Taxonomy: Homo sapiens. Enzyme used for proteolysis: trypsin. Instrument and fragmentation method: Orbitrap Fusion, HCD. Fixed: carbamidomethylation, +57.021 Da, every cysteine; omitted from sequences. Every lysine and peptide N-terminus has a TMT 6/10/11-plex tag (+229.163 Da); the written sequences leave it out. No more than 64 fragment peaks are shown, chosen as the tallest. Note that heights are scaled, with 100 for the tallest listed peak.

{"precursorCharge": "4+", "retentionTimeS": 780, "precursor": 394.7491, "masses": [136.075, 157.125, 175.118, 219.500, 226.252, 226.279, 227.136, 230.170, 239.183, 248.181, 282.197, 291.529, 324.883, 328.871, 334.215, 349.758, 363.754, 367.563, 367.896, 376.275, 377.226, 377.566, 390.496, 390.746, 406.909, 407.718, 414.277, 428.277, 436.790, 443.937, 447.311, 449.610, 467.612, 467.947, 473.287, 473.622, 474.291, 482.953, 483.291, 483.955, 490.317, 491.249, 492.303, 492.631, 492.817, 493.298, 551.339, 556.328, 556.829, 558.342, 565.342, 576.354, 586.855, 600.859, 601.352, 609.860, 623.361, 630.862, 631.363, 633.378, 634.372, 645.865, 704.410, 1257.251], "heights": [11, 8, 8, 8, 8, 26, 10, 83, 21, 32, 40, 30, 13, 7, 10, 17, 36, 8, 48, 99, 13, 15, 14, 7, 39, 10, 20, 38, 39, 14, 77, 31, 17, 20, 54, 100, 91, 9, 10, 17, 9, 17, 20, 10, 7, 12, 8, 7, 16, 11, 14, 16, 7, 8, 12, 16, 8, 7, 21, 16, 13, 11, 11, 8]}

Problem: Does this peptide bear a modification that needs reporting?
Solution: Nope.

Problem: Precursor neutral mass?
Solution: Multiplying (m/z − 1.00728) by 4 gives a neutral mass of 1574.967 Da.

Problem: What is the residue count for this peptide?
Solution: The peptide is 7 residues long.

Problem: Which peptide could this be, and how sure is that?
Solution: RKEQEAK
Match confidence: very likely, 90%
Could also be: n/a

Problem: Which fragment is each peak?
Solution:
y1 376.275
y2 447.311
y3 576.354
y4 704.410
b3++ 436.790
b3+++ 291.529
b4+++ 334.215
b5++ 565.342
b5+++ 377.226
b6++ 600.859
y3-H2O 558.342
y6-H2O++ 586.855
b2-NH3++ 363.754
b3-NH3++ 428.277
b4-NH3++ 492.303
b5-H2O++ 556.328
b5-NH3++ 556.829
parent-NH3++++ 390.496
cleaved tag 230.170
parent-NH3++++ M+1 390.746

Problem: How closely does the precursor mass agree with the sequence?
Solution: m/z calculated: 394.7501. Resulting error: -2.5 ppm.

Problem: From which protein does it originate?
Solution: DnaJ homolog subfamily C member 2 (DNAJC2, Q99543), residues 303 to 309.